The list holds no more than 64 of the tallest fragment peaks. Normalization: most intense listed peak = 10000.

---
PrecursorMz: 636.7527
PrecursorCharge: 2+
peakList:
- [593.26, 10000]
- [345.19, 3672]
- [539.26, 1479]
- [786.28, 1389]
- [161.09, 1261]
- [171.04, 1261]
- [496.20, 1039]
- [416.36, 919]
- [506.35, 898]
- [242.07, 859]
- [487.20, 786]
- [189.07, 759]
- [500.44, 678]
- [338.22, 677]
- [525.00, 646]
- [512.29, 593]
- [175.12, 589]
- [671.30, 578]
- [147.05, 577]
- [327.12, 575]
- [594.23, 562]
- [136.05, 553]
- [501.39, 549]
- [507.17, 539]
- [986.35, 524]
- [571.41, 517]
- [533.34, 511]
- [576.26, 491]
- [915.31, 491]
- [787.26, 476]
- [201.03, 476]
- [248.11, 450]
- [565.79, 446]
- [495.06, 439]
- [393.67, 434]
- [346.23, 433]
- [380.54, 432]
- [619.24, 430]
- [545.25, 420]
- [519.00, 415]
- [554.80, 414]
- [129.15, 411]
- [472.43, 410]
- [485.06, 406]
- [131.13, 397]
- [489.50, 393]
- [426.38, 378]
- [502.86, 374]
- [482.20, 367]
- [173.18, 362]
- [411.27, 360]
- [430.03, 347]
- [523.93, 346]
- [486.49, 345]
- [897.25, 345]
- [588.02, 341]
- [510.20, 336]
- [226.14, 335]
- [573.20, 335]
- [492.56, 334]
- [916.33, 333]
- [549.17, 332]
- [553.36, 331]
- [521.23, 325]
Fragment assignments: 147.05 -> y1 | 248.11 -> y2 | 345.19 -> y3 | 416.36 -> y4 | 487.20 -> y5 | 189.07 -> b2 | 129.15 -> y1-H2O | 915.31 -> y9-H3PO4 | 986.35 -> y10-H3PO4 | 171.04 -> b2-H2O | 242.07 -> b3-H2O | 573.20 -> b6-H3PO4 | 161.09 -> a2 | 786.28 -> b7 or y8-H3PO4 | 916.33 -> y9-H3PO4 isotope
Possible sequences:
1) TSAEDS[Phospho]DAAPTK (95%)
Elemental formula: C47H78N13O26P
Calculated mass: 1271.4919 Da
Mass error: -0.8 ppm
Cleavages seen: 6 of 11
Species: Mus musculus
Observed mass: 1271.491 Da

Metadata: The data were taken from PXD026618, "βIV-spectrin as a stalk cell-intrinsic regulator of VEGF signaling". Species: Mus musculus. Sample conditions: material: endothelial cells; extract: phosphopeptide enrichment, TiO2. Spectra from Orbitrap Fusion Lumos. Low-resolution MS/MS; allow 0.5 m/z on fragment masses.